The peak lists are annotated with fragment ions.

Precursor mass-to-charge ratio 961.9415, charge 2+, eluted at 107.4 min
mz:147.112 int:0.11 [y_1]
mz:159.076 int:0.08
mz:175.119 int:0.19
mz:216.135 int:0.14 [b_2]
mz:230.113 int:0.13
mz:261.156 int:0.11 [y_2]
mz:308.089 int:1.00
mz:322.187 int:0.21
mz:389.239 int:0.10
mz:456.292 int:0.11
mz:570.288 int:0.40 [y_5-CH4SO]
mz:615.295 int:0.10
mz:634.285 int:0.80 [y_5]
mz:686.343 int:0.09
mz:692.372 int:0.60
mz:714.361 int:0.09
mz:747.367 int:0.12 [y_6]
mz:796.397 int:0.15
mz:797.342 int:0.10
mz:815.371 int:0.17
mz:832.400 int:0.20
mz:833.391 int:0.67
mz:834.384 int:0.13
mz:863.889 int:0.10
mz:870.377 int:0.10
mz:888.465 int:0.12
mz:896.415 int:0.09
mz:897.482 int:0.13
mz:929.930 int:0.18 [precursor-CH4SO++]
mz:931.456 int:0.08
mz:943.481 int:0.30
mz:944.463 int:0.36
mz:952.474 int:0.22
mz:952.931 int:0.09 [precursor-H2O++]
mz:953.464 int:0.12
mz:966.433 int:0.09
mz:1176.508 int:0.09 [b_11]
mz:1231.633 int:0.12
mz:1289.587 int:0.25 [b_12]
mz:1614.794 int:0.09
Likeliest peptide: SKSDQTADDVEIPM(ox)ENK 90%
Modified residues: oxidation on M14; Calculated monoisotopic mass: 1921.8575 Da; Mass error: +5.7 ppm; Intensity explained: 27%; Backbone bonds with an ion: 5 of 16; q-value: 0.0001; Species: Danio rerio; Precursor neutral mass: 1921.868 Da; Order not fixed by the main ion series: S1-K2, S3-E11, P13-E15

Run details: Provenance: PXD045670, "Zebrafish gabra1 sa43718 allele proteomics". Species: Danio rerio. Recorded for this sample: material: whole brain homogenate. Proteolytic enzyme: trypsin. The mass spectrometer was Q Exactive.